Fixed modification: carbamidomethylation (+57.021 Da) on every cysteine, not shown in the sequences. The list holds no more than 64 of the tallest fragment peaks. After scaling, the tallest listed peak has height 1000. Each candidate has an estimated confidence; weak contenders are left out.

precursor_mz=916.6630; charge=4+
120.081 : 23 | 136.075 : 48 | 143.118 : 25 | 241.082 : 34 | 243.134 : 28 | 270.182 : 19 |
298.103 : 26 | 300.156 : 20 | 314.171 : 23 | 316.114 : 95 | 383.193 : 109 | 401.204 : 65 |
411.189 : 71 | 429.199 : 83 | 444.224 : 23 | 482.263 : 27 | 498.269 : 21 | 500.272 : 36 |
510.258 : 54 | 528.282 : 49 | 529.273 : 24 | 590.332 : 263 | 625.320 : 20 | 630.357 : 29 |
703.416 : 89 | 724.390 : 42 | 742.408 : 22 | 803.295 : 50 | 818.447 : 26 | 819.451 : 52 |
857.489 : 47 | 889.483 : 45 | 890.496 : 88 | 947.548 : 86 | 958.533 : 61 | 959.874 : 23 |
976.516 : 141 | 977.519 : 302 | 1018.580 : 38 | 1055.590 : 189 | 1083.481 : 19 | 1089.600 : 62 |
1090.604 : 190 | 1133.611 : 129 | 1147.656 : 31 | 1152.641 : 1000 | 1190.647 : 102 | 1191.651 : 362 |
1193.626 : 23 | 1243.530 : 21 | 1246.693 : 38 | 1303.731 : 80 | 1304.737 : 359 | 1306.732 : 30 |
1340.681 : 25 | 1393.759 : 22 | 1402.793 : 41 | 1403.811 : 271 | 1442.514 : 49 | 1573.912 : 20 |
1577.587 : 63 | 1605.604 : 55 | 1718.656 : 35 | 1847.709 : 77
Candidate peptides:
1. AQGNDEAHEMDEDYIEALEYGMPPTGGLGIGIDR	90%
Formula: C155H235N41O58S2
Calculated monoisotopic mass: 3662.6141 Da
Precursor mass error: +2.4 ppm
Share of listed intensity explained: 29%
Assigned peaks:
120.081 : 23 = ? | 136.075 : 48 = imm(Y) | 143.118 : 25 = ? | 241.082 : 34 = ? | 243.134 : 28 = ? | 270.182 : 19 = ? |
298.103 : 26 = ? | 300.156 : 20 = ? | 314.171 : 23 = internal IEA | 316.114 : 95 = ? | 383.193 : 109 = ? | 401.204 : 65 = ? |
411.189 : 71 = ? | 429.199 : 83 = ? | 444.224 : 23 = ? | 482.263 : 27 = ? | 498.269 : 21 = ? | 500.272 : 36 = ? |
510.258 : 54 = ? | 528.282 : 49 = ? | 529.273 : 24 = ? | 590.332 : 263 = ? | 625.320 : 20 = ? | 630.357 : 29 = y6 |
703.416 : 89 = ? | 724.390 : 42 = ? | 742.408 : 22 = ? | 803.295 : 50 = b14 2+ | 818.447 : 26 = ? | 819.451 : 52 = ? |
857.489 : 47 = y9 | 889.483 : 45 = ? | 890.496 : 88 = ? | 947.548 : 86 = ? | 958.533 : 61 = y10 | 959.874 : 23 = b17 2+ |
976.516 : 141 = ? | 977.519 : 302 = ? | 1018.580 : 38 = ? | 1055.590 : 189 = y11 | 1083.481 : 19 = ? | 1089.600 : 62 = ? |
1090.604 : 190 = ? | 1133.611 : 129 = ? | 1147.656 : 31 = ? | 1152.641 : 1000 = y12 | 1190.647 : 102 = ? | 1191.651 : 362 = ? |
1193.626 : 23 = ? | 1243.530 : 21 = ? | 1246.693 : 38 = ? | 1303.731 : 80 = ? | 1304.737 : 359 = ? | 1306.732 : 30 = ? |
1340.681 : 25 = ? | 1393.759 : 22 = ? | 1402.793 : 41 = ? | 1403.811 : 271 = ? | 1442.514 : 49 = b13 | 1573.912 : 20 = ? |
1577.587 : 63 = ? | 1605.604 : 55 = ? | 1718.656 : 35 = b15 | 1847.709 : 77 = b16
Further peaks fit a co-eluting peptide: EEGIVLTISADLPFAQK [z=2] - b3 316.114, b4 429.199, y5 590.332, y6 703.416, y7 818.447, y8 889.483, y9 976.516, y10 1089.600, y11 1190.647, y12 1303.731, y13 1402.793

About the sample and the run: The biological material was derived from Staphylococcus aureus. Digest: trypsin. The instrument in this experiment was Orbitrap Fusion Lumos.